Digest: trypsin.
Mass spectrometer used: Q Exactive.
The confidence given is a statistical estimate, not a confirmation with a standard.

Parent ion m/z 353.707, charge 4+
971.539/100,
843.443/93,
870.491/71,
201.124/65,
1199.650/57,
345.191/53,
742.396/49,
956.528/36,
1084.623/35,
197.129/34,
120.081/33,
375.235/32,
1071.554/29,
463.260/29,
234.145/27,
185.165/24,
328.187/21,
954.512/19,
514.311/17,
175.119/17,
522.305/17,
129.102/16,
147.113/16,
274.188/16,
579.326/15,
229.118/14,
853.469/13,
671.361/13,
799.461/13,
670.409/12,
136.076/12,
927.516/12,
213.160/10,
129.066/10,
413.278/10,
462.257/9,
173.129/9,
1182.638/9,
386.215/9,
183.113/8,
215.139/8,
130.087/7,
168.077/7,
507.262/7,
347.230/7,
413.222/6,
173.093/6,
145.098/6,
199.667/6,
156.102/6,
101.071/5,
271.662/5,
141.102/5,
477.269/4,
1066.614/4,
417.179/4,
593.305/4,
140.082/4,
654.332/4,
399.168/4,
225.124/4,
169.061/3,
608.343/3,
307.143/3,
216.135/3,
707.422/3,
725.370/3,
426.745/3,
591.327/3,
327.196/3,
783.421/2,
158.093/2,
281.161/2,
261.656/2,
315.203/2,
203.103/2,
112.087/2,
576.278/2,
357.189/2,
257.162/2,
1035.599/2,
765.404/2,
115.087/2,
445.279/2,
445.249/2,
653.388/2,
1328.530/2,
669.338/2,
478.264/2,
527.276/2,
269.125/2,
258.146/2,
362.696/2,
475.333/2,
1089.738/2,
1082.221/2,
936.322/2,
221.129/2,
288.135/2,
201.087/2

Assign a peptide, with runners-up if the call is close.
VLDITAERPNRK
Confidence: 0.99

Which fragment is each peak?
{"imm. R-NH3": 112.09, "y1-H2O": 129.10, "y1-NH3": 130.09, "y1": 147.11, "a2": 185.17, "b2": 213.16, "y5-NH3++": 327.20, "b3": 328.19, "internal AER": 357.19, "y7-H2O++": 426.75, "y8-H2O++": 477.27, "y4": 514.31, "y10-H2O++": 591.33, "y5-NH3": 653.39, "y5": 670.41, "b7": 742.40, "y6": 799.46, "y7-NH3": 853.47, "y7": 870.49, "y8-NH3": 954.51, "y8": 971.54, "y9-H2O": 1066.61, "y9": 1084.62, "y10": 1199.65}

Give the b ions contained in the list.
b2, b3 and b7.